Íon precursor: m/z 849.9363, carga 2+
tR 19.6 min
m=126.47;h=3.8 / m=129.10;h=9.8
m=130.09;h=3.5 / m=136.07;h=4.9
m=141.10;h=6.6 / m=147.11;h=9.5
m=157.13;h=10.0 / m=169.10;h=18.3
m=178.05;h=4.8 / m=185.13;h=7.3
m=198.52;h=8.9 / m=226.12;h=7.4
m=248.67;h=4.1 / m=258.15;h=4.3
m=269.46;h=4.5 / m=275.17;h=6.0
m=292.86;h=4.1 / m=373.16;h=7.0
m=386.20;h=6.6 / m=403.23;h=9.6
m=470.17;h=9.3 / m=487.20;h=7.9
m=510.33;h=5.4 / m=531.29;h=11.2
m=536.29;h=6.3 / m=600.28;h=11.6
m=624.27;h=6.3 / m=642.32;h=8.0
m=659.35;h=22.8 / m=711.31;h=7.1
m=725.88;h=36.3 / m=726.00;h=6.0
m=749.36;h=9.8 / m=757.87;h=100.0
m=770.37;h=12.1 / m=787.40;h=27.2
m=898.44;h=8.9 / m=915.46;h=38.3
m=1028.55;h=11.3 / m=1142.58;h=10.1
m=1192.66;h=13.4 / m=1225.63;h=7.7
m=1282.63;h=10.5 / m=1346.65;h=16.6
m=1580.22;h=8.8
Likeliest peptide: ALPAGM[+15.9949]NLQQQQQQK - 99%
Monoisotopic mass: 1697.8519 Da | Backbone bonds with an ion: 11 of 14 | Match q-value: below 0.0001 | Source protein: Major facilitator superfamily (MFS) profile domain-containing protein (SMACR_03932, A0A8S8ZZH7) | Residues: 476-490 | Taxon: Sordaria macrospora | Neutral mass: 1697.858 Da | Stretches of unproven order: A1-L2, P3-A4, G5-M6
Marked peaks:
129.10 y1-H2O
130.09 y1-NH3
141.10 PA-CO internal
147.11 y1
157.13 a2
169.10 PA internal
185.13 b2
226.12 PAG internal
258.15 y2-NH3
275.17 y2
373.16 PAGM[+15.9949] internal
386.20 y3-NH3
403.23 y3
487.20 PAGM[+15.9949]N internal
531.29 y4
600.28 PAGM[+15.9949]NL internal
642.32 y5-NH3
659.35 y5
725.88 y13-CH4SO²⁺
749.36 y13-NH3²⁺
757.87 y13²⁺
770.37 y6-NH3
787.40 y6
898.44 y7-NH3
915.46 y7
1028.55 y8
1142.58 y9
1225.63 y10-CH4SO
1346.65 y11

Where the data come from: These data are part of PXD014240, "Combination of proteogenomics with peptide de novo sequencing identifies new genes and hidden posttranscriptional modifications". Source species: Sordaria macrospora. The sample: strain: R19027 (wild type); genotype: wild type; genome: PRJNA391581; material: mycelium; time: 7 days; medium: BMM liquid medium; method: trypsin digestion, pH 8. Proteins were subjected to digestion with trypsin.